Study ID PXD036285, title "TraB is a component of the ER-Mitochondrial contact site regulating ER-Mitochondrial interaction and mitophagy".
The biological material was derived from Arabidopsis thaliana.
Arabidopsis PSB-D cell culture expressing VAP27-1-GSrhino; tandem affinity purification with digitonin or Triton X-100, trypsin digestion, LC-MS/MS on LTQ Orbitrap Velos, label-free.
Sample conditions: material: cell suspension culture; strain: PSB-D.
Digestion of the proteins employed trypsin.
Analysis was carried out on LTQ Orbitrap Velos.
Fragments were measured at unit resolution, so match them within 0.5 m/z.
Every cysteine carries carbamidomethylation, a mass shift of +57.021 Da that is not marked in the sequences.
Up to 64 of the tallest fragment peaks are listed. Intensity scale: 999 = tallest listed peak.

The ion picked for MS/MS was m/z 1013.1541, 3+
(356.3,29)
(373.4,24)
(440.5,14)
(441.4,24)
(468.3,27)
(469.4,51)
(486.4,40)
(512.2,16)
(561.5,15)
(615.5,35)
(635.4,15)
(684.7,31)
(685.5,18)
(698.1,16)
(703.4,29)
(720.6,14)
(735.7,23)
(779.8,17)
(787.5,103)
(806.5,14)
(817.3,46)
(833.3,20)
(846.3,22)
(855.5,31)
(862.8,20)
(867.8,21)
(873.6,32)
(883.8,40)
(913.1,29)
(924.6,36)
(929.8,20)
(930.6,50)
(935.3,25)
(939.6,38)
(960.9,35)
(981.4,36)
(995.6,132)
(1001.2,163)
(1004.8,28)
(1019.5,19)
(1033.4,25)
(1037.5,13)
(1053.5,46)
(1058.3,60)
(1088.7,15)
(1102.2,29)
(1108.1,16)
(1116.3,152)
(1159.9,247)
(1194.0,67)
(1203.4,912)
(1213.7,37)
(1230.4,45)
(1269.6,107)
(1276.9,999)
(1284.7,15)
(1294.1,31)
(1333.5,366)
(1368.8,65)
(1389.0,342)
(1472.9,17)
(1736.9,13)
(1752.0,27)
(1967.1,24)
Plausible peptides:
* QMLLFSSDQELLTYVTDEHPEWEVK [confident]
Elemental formula: C137H205N31O45S
Precursor error: -0.7 ppm
Measured neutral mass: 3036.440 Da
Annotation: {"y21^2": 1276.9, "y20^2": 1203.4, "y22^2": 1333.5, "y19^2": 1159.9, "y18^2": 1116.3, "y10": 1269.6, "y6": 787.5, "y11": 1368.8, "b4-NH3": 469.4, "y13^2": 817.3, "y8": 1053.5, "b21-H2O^2": 1230.4, "b4": 486.4, "y7": 924.6, "b5-H2O": 615.5, "y14^2": 873.6, "b3-NH3": 356.3, "b15-NH3": 1752.0, "b4-H2O": 468.3, "b9-NH3": 1033.4, "b3": 373.4, "b17-H2O": 1967.1, "b6": 720.6}